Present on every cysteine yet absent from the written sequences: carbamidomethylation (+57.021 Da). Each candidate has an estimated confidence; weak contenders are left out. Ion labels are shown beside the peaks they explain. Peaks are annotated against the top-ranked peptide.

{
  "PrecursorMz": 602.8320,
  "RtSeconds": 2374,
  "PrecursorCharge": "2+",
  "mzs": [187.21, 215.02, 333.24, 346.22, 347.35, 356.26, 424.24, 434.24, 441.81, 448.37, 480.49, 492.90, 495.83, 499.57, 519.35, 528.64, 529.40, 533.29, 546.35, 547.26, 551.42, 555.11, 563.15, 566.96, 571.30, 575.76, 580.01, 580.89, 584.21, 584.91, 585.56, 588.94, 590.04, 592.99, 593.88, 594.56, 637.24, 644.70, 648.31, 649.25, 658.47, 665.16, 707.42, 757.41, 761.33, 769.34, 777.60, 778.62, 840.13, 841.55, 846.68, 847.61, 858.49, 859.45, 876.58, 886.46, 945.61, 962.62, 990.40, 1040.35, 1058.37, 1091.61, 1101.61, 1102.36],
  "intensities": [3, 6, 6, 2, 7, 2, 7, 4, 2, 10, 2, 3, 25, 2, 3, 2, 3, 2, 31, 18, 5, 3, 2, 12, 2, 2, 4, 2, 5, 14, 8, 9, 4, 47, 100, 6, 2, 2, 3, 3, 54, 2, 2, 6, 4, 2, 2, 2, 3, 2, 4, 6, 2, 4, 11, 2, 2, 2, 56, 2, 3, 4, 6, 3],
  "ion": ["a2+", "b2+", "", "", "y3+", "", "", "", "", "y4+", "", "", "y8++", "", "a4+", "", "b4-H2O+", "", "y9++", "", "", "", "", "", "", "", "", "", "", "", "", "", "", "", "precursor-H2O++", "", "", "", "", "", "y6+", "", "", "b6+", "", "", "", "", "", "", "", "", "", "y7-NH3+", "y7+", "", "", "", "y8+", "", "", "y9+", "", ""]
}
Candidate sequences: {"LTNW[Dioxidation]PITSLK": 0.90}
Modified residues: dioxidation on W4
Chemical formula: C55H89N13O17
Monoisotopic mass: 1203.6499 Da
Share of listed intensity explained: 58%
Bonds covered: 6 of 9
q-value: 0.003
Residues whose order the peaks leave open: P5-I6, S8-K10

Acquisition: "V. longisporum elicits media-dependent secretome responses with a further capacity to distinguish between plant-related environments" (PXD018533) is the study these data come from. Source organism: Verticillium longisporum. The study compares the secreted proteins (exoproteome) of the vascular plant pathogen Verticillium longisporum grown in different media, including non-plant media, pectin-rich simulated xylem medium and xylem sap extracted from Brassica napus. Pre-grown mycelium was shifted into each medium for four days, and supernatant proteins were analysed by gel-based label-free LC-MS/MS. Digestion protease: trypsin. Instrument = LTQ Orbitrap Velos; fragmentation = CID. Fragment tolerance: 0.5 m/z.